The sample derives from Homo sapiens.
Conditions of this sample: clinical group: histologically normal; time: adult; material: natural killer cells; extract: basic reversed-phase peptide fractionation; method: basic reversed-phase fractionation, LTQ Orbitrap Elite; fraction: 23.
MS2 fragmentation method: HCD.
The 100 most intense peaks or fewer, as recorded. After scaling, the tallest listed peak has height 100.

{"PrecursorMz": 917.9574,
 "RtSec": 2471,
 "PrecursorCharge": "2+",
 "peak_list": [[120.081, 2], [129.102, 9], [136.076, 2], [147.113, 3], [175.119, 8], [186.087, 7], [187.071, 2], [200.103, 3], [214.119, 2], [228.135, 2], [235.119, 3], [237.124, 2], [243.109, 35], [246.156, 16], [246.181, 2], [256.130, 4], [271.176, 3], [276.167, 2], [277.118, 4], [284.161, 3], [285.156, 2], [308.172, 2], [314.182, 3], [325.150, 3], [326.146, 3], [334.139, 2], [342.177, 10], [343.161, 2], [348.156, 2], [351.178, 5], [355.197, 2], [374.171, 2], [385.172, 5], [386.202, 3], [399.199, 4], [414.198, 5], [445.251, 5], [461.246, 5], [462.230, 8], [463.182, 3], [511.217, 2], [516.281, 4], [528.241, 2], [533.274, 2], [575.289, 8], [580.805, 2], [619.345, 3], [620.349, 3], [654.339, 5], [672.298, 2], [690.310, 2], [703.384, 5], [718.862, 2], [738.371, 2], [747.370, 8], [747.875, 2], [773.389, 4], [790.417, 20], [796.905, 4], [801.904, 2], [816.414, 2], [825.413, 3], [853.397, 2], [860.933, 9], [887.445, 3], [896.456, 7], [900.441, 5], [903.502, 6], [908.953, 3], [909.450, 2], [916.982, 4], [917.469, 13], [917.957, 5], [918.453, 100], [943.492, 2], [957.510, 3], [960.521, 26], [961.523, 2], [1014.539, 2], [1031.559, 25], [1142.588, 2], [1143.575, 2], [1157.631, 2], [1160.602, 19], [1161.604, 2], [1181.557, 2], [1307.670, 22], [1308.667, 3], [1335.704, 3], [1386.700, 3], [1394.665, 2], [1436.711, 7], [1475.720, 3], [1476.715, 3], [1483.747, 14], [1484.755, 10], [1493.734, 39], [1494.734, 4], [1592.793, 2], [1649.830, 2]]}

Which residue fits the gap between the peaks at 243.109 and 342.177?
The peaks are 99.068 apart, matching valine (V) with residue mass 99.068.

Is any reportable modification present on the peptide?
Yes, the following: carbamylation on the N-terminus.

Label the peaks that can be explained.
immonium F at 120.08 | y1 at 175.12 | b2 at 186.09 | int(GE) at 187.07 | int(GVG) at 214.12 | int(AGV) at 228.14 | b3 at 243.11 | y2 at 276.17 | int(EF) at 277.12 | int(AGVG) at 285.16 | a4 at 314.18 | int(GEF) at 334.14 | b4 at 342.18 | int(GVGE) at 343.16 | int(FEA) at 348.16 | b5 at 399.20 | y4 at 461.25 | int(GEFE) at 463.18 | y10^2+ at 516.28 | b6 at 528.24 | y5 at 575.29 | y11^2+ at 580.81 | y12^2+ at 654.34 | y6 at 703.38 | y13^2+ at 718.86 | y14-H2O^2+ at 738.37 | y14^2+ at 747.37 | y14^2+ M+1 at 747.88 | y7-NH3 at 773.39 | y7 at 790.42 | y15^2+ at 796.91 | y16-H2O^2+ at 816.41 | y16^2+ at 825.41 | y17^2+ at 860.93 | y8 at 903.50 | precursor-H2O^2+ at 908.95 | precursor-H2O^2+ M+1 at 909.45 | precursor^2+ at 917.96 | y9-NH3 at 943.49 | y9 at 960.52 | y9 M+1 at 961.52 | y10-NH3 at 1014.54 | y10 at 1031.56 | y11-H2O at 1142.59 | y11-NH3 at 1143.58 | y11 at 1160.60 | y11 M+1 at 1161.60 | y12 at 1307.67 | y12 M+1 at 1308.67 | y13 at 1436.71 | y14-H2O at 1475.72 | y14-H2O M+1 at 1476.72 | y14 at 1493.73 | y14 M+1 at 1494.73 | y15 at 1592.79 | y16 at 1649.83

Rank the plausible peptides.
(carb)-AAGVGEFEAGISKNGQTR (very high, 99%)

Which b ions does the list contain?
b2, b3, b4, b5 and b6.

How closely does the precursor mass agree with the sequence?
The expected m/z is 917.9557, making the error +1.8 ppm.

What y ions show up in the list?
y1, y2, y4, y5, y6, y7, y8, y9, y10, y11, y12, y13, y14, y15, y16 and y17.

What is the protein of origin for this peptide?
Elongation factor 1-alpha 1 (EEF1A1, P68104), residues 117 to 134 (other genes whose proteins hold it: 2).